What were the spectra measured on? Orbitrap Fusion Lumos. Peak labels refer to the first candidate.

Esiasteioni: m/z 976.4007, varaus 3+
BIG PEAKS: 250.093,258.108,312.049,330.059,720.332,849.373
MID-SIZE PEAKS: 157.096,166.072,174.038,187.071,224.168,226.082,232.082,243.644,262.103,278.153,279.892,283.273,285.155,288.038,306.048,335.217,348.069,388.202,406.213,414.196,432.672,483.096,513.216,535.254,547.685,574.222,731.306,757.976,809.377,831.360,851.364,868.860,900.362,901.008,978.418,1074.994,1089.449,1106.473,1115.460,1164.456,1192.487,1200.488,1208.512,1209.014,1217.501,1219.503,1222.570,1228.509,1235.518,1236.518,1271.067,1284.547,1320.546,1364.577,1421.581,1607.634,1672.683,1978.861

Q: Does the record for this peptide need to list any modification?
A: Yes. What should be reported: phosphorylation on S8.

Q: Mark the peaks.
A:
y2 +MK: 278.15
y3 +Q: 406.21
y4 +E: 535.25
y6 +GQ: 720.33
y7 +E: 849.37
y8 +E: 978.42
y9 +Q: 1106.47
y10 +E: 1235.52
y12 +GE: 1421.58
y14 +GE: 1607.63
b2 +GV: 157.10
b3 +Q: 285.16
b4 +E: 414.20
b10: 1192.49
b11 +Q: 1320.55
y3-18: 388.20
y7-18: 831.36
y9-17: 1089.45
y10-18: 1217.50
y21-98^2: 1208.51
b11-98: 1222.57
y21-98^2 isotope: 1209.01
y10 isotope: 1236.52

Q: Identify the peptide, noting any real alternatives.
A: GVQEPKES(ph)QEQGEGEEQEEGQEQMK - 99%

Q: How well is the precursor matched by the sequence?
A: With a calculated m/z of 976.4010, the error comes to -0.3 ppm.

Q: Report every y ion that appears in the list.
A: y2, y3, y4, y6, y7, y8, y9, y10, y12 and y14.